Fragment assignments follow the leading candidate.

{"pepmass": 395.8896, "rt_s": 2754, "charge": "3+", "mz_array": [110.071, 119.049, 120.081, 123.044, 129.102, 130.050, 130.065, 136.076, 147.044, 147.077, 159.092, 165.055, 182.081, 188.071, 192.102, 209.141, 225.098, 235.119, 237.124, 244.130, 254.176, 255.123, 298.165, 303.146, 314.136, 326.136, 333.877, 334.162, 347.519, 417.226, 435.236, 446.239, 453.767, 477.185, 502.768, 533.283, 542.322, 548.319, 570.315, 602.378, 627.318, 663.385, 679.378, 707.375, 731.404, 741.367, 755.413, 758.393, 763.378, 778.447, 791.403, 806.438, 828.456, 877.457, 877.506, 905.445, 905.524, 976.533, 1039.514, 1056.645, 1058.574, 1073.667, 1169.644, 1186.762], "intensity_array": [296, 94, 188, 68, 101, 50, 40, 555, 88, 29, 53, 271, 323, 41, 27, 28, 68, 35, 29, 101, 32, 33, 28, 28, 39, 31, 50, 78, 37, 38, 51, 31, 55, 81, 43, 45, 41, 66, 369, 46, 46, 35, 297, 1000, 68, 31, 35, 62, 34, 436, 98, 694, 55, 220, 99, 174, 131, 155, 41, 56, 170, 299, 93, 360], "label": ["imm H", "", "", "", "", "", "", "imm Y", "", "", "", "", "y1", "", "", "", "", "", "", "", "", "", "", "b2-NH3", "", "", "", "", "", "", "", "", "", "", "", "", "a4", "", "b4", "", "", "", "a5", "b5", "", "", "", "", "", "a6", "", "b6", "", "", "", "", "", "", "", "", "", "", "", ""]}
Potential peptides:
1) YRLHHVVVY (0.99)
Precursor mass error: +1.3 ppm | Explained intensity: 48% | Organism: Homo sapiens | Neutral mass: 1184.647 Da | Order not fixed by the main ion series: Y1-H4

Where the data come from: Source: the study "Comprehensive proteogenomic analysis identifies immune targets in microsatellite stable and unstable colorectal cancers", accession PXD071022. The sample was taken from Homo sapiens. Sample conditions: material: primary tumor tissue (colon); clinical group: colorectal adenocarcinoma; extract: HLA class I peptides (W6/32 immunoprecipitation). Protease treatment was omitted before the peptides were measured. The experiment used Orbitrap Ascend as its mass spectrometer.